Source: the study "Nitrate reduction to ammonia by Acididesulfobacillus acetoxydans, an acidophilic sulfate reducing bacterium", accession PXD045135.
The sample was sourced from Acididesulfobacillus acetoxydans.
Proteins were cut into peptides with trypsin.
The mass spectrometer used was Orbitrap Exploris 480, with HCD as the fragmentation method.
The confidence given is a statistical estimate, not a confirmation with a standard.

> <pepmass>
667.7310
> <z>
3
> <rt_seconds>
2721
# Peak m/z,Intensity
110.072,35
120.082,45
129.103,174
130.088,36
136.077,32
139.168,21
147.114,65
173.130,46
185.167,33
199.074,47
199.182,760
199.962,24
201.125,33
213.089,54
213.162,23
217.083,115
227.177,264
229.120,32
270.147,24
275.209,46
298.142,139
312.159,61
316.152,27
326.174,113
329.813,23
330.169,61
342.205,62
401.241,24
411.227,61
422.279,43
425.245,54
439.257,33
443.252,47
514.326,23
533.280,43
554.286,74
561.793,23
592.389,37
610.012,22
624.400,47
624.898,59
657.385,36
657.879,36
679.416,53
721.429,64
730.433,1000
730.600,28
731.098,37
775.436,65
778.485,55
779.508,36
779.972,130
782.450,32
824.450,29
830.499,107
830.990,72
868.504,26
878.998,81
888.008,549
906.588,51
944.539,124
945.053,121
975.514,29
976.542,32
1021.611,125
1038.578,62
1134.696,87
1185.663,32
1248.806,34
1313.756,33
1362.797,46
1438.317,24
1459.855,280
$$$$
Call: IIDTVPDLIDKVSGLFKK (almost certain)
Elemental formula: C93H157N21O27 | Calculated monoisotopic mass: 2000.1558 Da | Precursor mass error: +7.7 ppm | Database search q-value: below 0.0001 | Protein: Spore_ytfJ: sporulation protein YtfJ (DEACI_2572, A0A8S0X5Z0) | Organism: Acididesulfobacillus acetoxydans
Interpreted peaks: 120.082 -> immonium F | 129.103 -> y1-H2O | 130.088 -> y1-NH3 | 147.114 -> y1 | 173.130 -> int. TV-CO | 199.074 -> int. DT-H2O | 199.182 -> a2 | 201.125 -> int. TV | 213.089 -> int. PD | 217.083 -> int. DT | 227.177 -> b2 | 229.120 -> int. ID | 275.209 -> y2 | 298.142 -> int. DTV-H2O | 312.159 -> int. VPD | 316.152 -> int. DTV | 326.174 -> int. PDL | 330.169 -> int. IDT | 342.205 -> b3 | 422.279 -> y3 | 425.245 -> b4-H2O | 439.257 -> int. PDLI | 443.252 -> b4 | 554.286 -> int. PDLID | 592.389 -> y5 | 624.400 -> y11^2 | 624.898 -> y11^2 13C | 679.416 -> y6 | 721.429 -> y13-H2O^2 | 730.433 -> y13^2 | 778.485 -> y7 | 779.972 -> y14^2 | 830.499 -> y15^2 | 878.998 -> y16-H2O^2 | 888.008 -> y16^2 | 906.588 -> y8 | 944.539 -> y17^2 | 1021.611 -> y9 | 1134.696 -> y10 | 1362.797 -> y12 | 1459.855 -> y13